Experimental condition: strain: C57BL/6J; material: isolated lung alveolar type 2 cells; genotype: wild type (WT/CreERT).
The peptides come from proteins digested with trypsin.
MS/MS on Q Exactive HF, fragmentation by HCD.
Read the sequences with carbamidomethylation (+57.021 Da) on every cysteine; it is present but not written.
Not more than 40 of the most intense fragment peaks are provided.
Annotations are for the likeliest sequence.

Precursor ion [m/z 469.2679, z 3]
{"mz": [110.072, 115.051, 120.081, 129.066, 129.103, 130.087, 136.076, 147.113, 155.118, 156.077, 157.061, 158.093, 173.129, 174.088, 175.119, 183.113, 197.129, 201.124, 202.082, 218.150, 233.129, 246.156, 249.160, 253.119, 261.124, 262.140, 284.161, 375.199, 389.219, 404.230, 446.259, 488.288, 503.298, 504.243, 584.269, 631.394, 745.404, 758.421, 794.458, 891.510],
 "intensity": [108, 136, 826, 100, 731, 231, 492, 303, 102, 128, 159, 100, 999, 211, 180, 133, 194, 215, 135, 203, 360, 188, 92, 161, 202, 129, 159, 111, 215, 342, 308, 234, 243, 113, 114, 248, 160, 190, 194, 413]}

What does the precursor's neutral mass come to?
It comes to 1404.782 Da, via (m/z − 1.00728) × 3.

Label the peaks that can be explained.
  129.103 y1-H2O
  130.087 y1-NH3
  136.076 imm(Y)
  147.113 y1
  174.088 a2
  201.124 y2-NH3
  202.082 b2
  218.150 y2
  389.219 y6-NH3++
  404.230 y3
  446.259 y7++
  488.288 internal VPYK
  503.298 y4
  631.394 y5
  745.404 internal PYKVWA
  794.458 y6
  891.510 y7

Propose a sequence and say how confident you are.
1. NSITVPYKVWAK (99%)